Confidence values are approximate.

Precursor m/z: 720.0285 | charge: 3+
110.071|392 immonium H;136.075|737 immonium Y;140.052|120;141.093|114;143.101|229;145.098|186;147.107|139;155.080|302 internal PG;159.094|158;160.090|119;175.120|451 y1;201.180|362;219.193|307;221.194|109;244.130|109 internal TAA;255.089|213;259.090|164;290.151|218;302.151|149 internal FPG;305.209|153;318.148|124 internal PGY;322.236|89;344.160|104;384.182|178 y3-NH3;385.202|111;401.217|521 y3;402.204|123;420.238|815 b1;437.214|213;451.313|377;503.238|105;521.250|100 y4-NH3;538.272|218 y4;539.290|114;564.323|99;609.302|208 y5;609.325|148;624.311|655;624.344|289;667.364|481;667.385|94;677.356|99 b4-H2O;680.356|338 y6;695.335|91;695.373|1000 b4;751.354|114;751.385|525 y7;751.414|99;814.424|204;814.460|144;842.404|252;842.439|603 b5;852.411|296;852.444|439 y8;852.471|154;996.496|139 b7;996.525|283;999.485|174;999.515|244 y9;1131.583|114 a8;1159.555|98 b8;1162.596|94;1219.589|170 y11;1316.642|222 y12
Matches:
1) (+304.21)-DFGAFPGYFTAAAHPER	99%
Formula: C94[13C]7H140N25[15N]O27
Calculated mass: 2157.0586 Da
Precursor error: +2.3 ppm
Cleavages seen: 13 of 16
Precursor neutral mass: 2157.064 Da
Order not fixed by the main ion series: F2-A4, P15-E16

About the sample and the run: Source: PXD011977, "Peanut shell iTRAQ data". Biological source: Arachis hypogaea. Sample conditions: run type: fraction series; material: shell; extract: high-pH reversed-phase peptide fraction; itraq channels: mixed treatment conditions. Proteolysis was carried out with trypsin. The instrument in this experiment was TripleTOF 5600.